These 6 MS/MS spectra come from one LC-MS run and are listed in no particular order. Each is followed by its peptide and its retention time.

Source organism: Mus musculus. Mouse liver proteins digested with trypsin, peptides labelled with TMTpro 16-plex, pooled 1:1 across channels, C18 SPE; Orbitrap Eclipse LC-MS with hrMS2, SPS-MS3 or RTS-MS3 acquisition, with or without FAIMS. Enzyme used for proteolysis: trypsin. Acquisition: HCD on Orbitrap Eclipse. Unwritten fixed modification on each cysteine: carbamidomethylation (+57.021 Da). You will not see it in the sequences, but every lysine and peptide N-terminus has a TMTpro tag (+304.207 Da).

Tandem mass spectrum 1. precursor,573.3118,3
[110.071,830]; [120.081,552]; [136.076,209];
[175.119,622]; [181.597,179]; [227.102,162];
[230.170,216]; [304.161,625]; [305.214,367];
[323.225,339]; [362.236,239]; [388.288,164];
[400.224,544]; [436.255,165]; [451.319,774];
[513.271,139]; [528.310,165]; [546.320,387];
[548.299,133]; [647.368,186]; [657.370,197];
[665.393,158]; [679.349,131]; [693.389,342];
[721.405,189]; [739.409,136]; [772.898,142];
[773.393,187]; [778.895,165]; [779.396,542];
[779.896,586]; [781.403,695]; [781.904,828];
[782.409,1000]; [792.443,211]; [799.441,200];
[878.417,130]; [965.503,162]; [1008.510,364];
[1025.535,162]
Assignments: y6-NH3 = 782.409, y2 = 304.161, y1 = 175.119, imm(F) = 120.081, y6^2 = 400.224, b3 = 546.320, tag ion = 305.214, y8-NH3 = 1008.510, b4 = 693.389, b1 = 362.236, y6 = 799.441, b3-H2O = 528.310, y8 = 1025.535, a4 = 665.393, y8^2 = 513.271
Best candidate: GPSFPEPLREER
Assignment confidence: very strong, 99%
tR = 57.6 min

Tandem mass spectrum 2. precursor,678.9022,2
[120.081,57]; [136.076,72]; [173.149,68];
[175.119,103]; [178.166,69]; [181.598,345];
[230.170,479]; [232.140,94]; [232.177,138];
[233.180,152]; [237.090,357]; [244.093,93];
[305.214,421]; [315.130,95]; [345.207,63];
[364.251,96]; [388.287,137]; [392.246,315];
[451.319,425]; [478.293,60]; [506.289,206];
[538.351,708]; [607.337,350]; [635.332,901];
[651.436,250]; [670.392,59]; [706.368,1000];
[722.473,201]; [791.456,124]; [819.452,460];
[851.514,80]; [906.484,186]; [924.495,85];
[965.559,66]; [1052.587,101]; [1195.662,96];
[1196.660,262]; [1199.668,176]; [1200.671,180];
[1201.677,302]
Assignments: b4 = 706.368, b3 = 635.332, y2 = 538.351, b5 = 819.452, y1 = 451.319, tag ion = 305.214, a3 = 607.337, b1 = 392.246, y3 = 651.436, b2 = 506.289, y4 = 722.473, b6 = 906.484, a5 = 791.456, a1 = 364.251, int(NEA) = 315.130, int(NE) = 244.093, y5 = 851.514, y6 = 965.559, a2 = 478.293, p-NH3^2 = 670.392
Best candidate: SNEAISK
Assignment confidence: very strong, 99%
tR = 21.3 min

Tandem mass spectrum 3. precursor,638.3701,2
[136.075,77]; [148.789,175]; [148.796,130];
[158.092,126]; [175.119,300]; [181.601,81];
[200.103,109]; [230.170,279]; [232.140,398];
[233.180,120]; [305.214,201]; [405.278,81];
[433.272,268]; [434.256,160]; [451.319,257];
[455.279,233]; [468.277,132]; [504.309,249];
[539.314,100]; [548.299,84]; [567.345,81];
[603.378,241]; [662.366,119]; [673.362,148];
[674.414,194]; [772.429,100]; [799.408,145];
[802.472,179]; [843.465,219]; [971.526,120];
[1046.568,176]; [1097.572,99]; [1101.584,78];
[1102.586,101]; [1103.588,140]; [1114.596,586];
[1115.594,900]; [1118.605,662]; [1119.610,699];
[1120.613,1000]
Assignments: y2 = 232.140, y1 = 175.119, b1 = 433.272, b2 = 504.309, b3 = 603.378, y8 = 843.465, tag ion = 305.214, b4 = 674.414, b5 = 802.472, y6 = 673.362, y1-NH3 = 158.092, y7 = 772.429, a1 = 405.278
Best candidate: QAVAQLEGR
Assignment confidence: very strong, 99%
tR = 29.2 min

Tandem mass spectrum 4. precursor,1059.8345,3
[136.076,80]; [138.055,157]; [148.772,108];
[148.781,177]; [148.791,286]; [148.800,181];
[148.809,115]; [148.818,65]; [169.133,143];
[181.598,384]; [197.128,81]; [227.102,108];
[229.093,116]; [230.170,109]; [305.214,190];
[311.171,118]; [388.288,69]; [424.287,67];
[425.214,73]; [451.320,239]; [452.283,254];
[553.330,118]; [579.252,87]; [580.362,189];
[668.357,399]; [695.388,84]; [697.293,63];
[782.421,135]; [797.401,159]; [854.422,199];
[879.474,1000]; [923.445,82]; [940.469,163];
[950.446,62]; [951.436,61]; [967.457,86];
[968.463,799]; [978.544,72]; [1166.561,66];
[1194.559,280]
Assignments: y5 = 879.474, b6 = 968.463, b3 = 668.357, b8 = 1194.559, b1 = 452.283, y1 = 451.320, b5 = 854.422, tag ion = 305.214, y2 = 580.362, a6 = 940.469, b4 = 797.401, int(PV-CO) = 169.133, y4 = 782.421, int(PVN) = 311.171, b2 = 553.330, int(NN) = 229.093, int(PE) = 227.102, y3 = 695.388, int(PV) = 197.128, imm(Y) = 136.076, int(PVNN) = 425.214, y6 = 978.544, a1 = 424.287, a8 = 1166.561, b6-H2O = 950.446, b6-NH3 = 951.436
Best candidate: FTDEGNPEPVNNNGYSCVPSDEK
Assignment confidence: very strong, 99%
tR = 70.1 min

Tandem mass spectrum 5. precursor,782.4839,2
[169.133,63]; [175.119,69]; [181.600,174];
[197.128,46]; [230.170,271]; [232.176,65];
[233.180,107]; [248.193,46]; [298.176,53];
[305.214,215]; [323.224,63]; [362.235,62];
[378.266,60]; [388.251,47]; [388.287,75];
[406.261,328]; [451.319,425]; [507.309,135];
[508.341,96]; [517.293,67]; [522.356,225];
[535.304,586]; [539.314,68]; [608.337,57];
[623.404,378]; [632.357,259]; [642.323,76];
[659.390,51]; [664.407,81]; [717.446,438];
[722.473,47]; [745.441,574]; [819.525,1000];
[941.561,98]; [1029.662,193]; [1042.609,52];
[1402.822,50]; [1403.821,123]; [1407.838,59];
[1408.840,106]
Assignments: y5 = 819.525, b2 = 535.304, b4 = 745.441, a4 = 717.446, y1 = 451.319, y3 = 623.404, b1 = 406.261, b3 = 632.357, y2 = 522.356, tag ion = 305.214, y7 = 1029.662, a2 = 507.309, b6 = 941.561, b2-H2O = 517.293, int(PV-CO) = 169.133, a1 = 378.266, int(PVT) = 298.176, b7 = 1042.609, y4 = 722.473, int(PV) = 197.128
Best candidate: TEPIPVTAK
Assignment confidence: very strong, 99%
tR = 63.0 min

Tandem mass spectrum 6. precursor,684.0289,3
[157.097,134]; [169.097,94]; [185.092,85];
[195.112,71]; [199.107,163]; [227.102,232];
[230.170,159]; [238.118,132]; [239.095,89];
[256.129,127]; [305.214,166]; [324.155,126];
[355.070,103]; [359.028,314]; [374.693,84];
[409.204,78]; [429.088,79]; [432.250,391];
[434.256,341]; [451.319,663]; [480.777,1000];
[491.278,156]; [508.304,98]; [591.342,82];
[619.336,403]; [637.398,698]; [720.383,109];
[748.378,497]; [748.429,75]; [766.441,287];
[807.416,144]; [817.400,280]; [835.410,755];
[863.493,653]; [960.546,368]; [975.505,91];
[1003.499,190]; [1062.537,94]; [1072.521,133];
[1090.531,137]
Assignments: y5^2 = 480.777, b5 = 835.410, y2 = 637.398, y1 = 451.319, y4 = 863.493, b4 = 748.378, b3 = 619.336, y4^2 = 432.250, y5 = 960.546, b1 = 434.256, y3 = 766.441, b5-H2O = 817.400, int(PE) = 227.102, b7 = 1003.499, tag ion = 305.214, int(PE-CO) = 199.107, b2 = 491.278, a5 = 807.416, b8 = 1090.531, int(SP-CO) = 157.097, b8-H2O = 1072.521, int(SPA-H2O) = 238.118, int(SPA) = 256.129, int(PPE) = 324.155, a4 = 720.383, int(PA) = 169.097, a8 = 1062.537, a7 = 975.505, int(SP) = 185.092, a3 = 591.342, y3-H2O = 748.429, int(PP) = 195.112
Best candidate: EGQESPASPPEWK
Assignment confidence: very strong, 99%
tR = 57.2 min